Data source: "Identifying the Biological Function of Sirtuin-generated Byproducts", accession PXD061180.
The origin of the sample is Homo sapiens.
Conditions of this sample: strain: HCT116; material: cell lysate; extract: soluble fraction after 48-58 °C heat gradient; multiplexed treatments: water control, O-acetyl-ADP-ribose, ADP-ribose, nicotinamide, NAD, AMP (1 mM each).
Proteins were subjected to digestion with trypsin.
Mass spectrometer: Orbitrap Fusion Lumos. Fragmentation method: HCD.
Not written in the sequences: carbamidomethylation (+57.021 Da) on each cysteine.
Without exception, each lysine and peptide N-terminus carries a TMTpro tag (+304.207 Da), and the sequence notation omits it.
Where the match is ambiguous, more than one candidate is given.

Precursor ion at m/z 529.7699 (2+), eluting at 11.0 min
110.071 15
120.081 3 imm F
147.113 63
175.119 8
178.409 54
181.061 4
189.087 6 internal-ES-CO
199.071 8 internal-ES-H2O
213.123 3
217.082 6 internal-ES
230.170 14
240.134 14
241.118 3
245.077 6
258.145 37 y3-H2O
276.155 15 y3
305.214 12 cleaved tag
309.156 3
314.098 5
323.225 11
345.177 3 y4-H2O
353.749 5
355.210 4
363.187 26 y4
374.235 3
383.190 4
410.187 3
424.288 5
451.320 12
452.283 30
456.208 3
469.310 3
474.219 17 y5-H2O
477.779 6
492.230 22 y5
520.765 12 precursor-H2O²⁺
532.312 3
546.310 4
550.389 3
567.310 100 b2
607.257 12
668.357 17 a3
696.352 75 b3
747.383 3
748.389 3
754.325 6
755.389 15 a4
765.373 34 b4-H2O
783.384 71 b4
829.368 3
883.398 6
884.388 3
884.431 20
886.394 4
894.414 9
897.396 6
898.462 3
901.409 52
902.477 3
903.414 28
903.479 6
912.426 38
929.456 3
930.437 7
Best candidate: DFESSGL [0.50]; alternatively FDESSGL [0.15]